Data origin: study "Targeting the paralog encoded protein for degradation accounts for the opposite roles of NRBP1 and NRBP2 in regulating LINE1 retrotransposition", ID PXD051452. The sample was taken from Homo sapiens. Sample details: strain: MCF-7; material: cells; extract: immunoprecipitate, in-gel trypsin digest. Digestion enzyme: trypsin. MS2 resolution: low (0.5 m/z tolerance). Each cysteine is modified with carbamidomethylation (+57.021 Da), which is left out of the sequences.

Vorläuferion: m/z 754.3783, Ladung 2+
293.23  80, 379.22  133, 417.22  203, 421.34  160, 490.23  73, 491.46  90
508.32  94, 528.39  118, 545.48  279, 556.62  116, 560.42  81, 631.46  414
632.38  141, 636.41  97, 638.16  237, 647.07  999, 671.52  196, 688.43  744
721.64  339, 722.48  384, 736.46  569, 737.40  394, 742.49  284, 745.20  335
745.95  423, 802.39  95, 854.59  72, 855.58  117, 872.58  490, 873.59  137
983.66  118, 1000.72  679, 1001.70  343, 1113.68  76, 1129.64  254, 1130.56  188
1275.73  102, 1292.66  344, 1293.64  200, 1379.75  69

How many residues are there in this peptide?
The peptide is 12 residues long.

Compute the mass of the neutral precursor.
The neutral mass is 1506.742 Da, from (m/z − 1.00728) × 2.

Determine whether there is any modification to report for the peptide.
Yes, the peptide is modified: methylation on E8.

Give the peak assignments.
379.22 [b3] | 417.22 [y3] | 490.23 [b4-H2O] | 508.32 [b4] | 528.39 [y4-NH3] | 545.48 [y4] | 636.41 [b5] | 647.07 [y10(2+)] | 688.43 [y5] | 742.49 [y6-NH3] | 745.20 [precursor-H2O(2+)] | 802.39 [b7-H2O] | 854.59 [y7-H2O] | 855.58 [y7-NH3] | 872.58 [y7] | 873.59 [y7 13C] | 983.66 [y8-NH3] | 1000.72 [y8] | 1001.70 [y8 13C] | 1129.64 [y9] | 1130.56 [y9 13C] | 1275.73 [y10-NH3] | 1292.66 [y10] | 1293.64 [y10 13C]

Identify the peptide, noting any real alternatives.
{"SQYEQLAE[+14.0157]QNRK": "90%"}